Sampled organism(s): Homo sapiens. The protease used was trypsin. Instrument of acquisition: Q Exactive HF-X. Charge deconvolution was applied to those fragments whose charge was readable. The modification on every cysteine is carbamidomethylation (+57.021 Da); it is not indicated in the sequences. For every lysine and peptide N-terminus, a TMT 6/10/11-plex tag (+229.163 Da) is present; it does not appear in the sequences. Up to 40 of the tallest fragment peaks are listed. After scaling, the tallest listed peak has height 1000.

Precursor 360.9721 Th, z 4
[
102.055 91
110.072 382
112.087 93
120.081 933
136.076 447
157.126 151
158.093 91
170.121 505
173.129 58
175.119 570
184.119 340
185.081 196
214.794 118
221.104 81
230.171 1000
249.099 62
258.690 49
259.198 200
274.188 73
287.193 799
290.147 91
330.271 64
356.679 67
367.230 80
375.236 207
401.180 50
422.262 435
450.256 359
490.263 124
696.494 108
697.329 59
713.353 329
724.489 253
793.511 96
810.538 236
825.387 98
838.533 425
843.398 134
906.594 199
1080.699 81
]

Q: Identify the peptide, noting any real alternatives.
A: HKNLDTVR, 99%

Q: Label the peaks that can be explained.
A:
110.072 imm(H)
112.087 imm(R-NH3)
158.093 y1-NH3
175.119 y1
184.119 b1 2+
230.171 intact tag
274.188 y2
367.230 b1
375.236 y3
490.263 y4
696.494 a2
724.489 b2
810.538 a3
838.533 b3

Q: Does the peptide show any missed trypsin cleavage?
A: 1, namely after K2.

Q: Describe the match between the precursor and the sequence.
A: Theory gives m/z 360.9726; the error is then -1.5 ppm.

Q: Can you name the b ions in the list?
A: b1, b2 and b3.